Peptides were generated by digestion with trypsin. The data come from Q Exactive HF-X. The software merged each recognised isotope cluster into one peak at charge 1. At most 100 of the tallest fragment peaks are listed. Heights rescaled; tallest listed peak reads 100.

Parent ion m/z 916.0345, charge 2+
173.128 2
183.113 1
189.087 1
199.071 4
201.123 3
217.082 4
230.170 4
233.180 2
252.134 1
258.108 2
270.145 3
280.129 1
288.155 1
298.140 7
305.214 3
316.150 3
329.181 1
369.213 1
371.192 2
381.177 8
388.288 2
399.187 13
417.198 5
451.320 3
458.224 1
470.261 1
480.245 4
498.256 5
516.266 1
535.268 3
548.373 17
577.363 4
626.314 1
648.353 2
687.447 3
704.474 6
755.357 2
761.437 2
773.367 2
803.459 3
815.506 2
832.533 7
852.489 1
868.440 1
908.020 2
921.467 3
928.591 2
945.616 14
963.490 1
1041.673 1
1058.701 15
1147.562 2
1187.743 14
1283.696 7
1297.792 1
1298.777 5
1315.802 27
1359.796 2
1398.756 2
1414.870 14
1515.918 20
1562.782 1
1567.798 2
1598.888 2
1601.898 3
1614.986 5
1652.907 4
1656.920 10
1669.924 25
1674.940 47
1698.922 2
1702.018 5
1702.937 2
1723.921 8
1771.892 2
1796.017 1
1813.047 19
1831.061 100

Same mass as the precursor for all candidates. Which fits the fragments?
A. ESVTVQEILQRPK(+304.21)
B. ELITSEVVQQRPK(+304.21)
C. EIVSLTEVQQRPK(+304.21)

Option A: ESVTVQEILQRPK(+304.21). The matched b and y ions number 18 for A, 6 for B and 6 for C.

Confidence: 0.99
Annotated peaks:
173.13  internal VT-CO
183.11  internal VT-H2O
189.09  a2
199.07  b2-H2O
201.12  internal VT
217.08  b2
258.11  internal QE
288.16  a3
298.14  b3-H2O
305.21  tag ion
316.15  b3
329.18  internal TVQ
371.19  internal QEI
399.19  b4-H2O
417.20  b4
451.32  y1
458.22  internal TVQE
470.26  internal VQEI
498.26  b5-H2O
516.27  b5
548.37  y2
626.31  b6-H2O
687.45  y3-NH3
704.47  y3
755.36  b7-H2O
773.37  b7
815.51  y4-NH3
832.53  y4
868.44  b8-H2O
928.59  y5-NH3
945.62  y5
1041.67  y6-NH3
1058.70  y6
1187.74  y7
1283.70  b11
1297.79  y8-H2O
1298.78  y8-NH3
1315.80  y8
1414.87  y9
1515.92  y10
1614.99  y11
1702.02  y12
1831.06  precursor